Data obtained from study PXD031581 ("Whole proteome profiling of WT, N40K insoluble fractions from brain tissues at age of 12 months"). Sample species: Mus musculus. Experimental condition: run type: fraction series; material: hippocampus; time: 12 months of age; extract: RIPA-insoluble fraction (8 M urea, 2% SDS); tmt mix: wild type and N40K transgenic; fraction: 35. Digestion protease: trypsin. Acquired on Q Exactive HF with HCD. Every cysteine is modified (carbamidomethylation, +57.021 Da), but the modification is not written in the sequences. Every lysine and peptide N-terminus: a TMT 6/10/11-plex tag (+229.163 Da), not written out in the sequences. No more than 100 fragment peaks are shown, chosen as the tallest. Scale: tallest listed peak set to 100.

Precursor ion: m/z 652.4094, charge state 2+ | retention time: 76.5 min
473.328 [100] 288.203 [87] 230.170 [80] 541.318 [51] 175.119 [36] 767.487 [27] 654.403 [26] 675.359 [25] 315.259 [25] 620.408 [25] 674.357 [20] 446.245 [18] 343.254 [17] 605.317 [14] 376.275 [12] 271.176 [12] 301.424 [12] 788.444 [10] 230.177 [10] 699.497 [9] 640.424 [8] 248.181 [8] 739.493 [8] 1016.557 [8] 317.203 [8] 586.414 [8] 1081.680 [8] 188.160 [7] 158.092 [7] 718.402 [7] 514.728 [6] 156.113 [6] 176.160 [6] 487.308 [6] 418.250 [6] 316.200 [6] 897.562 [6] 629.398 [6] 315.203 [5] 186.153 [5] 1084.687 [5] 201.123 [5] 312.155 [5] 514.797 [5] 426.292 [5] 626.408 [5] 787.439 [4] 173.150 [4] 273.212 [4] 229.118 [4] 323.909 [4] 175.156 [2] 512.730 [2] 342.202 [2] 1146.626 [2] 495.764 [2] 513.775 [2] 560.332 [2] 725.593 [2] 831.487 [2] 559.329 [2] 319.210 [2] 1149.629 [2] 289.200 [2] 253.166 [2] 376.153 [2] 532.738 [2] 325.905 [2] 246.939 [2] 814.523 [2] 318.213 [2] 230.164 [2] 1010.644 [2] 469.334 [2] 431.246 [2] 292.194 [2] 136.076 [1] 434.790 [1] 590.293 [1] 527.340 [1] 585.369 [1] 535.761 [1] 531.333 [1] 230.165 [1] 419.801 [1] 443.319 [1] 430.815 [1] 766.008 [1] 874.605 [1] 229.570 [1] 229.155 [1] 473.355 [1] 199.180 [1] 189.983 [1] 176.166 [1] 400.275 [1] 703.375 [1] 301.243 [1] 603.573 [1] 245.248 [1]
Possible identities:
#1 LM[Oxidation]DLLPK: 0.99
Elemental formula: C54[13C]8H108N10[15N]2O15S; Bonds covered: 6 of 6; Neutral mass: 1302.804 Da
Ion assignments: 376.275 is y1; 473.328 is y2; 586.414 is y3; 699.497 is y4; 814.523 is y5; 343.254 is b1; 605.317 is b3; 718.402 is b4; 831.487 is b5; 897.562 is y6-CH4SO; 426.292 is b2-CH4SO; 541.318 is b3-CH4SO; 654.403 is b4-CH4SO; 767.487 is b5-CH4SO; 315.259 is a1; 620.408 is precursor-CH4SO(2+); 342.202 is int. DLL; 376.153 is int. M[Oxidation]DL; 230.170 is cleaved tag
Looks chimeric with: SELDLLDIR/2 at m/z 651.88, with 175.119 is y1; 288.203 is y2; 446.245 is b2; 559.329 is b3; 629.398 is y5; 674.357 is b4; 787.439 is b5